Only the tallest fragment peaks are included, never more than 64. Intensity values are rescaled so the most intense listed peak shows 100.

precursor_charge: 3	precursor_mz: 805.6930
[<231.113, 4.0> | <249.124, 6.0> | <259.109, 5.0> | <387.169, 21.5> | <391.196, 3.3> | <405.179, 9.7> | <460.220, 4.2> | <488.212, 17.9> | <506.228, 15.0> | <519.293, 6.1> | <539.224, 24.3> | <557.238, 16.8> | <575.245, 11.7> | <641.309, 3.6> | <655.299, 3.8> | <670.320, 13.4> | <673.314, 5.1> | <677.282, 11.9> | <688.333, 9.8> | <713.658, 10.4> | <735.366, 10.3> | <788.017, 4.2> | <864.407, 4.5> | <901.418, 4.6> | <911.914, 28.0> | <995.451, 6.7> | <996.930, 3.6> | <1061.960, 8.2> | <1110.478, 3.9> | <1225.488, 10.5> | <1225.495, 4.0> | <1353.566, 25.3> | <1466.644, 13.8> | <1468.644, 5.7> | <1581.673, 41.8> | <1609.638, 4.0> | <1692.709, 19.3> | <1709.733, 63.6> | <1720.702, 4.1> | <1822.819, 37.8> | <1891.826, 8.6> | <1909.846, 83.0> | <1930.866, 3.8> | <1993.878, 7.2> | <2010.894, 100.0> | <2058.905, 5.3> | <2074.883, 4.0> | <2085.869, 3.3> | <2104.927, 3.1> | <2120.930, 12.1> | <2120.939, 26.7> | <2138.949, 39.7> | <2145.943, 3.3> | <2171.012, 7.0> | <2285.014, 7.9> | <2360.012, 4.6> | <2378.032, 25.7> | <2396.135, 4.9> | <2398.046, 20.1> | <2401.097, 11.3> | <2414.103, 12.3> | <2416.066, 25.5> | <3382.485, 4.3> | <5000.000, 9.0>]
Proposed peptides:
1. EFQTSIQDLQDDMESEKESR, firm
PTMs: none | Chemical formula: C98H155N27O42S | Explained intensity: 69% | Bond coverage: 15 of 19 | Order not shown by the fragments: E1-F2, S15-E16, E18-R20
Annotated peaks: a2+ 249.124; b2-H2O+ 259.109; b3-H2O+ 387.169; y3+ 391.196; b3+ 405.179; b4-H2O+ 488.212; b4+ 506.228; y4+ 519.293; b5-H2O+ 575.245; y11++ 677.282; b6-H2O+ 688.333; y18+++ 713.658; y6+ 735.366; y7+ 864.407; y15++ 911.914; y8+ 995.451; y9+ 1110.478; y10+ 1225.495; y11+ 1353.566; y12+ 1466.644; y13+ 1581.673; y14-NH3+ 1692.709; y14+ 1709.733; y15+ 1822.819; y16-H2O+ 1891.826; y16+ 1909.846; y17-NH3+ 1993.878; y17+ 2010.894; y18-H2O+ 2120.939; y18+ 2138.949

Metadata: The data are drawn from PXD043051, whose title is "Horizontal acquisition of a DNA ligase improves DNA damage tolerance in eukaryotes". The origin of the sample is Adineta vaga. Conditions of this sample: material: whole animal soluble protein extract. Cleavage enzyme: trypsin. Measurements were performed with timsTOF Pro as the instrument.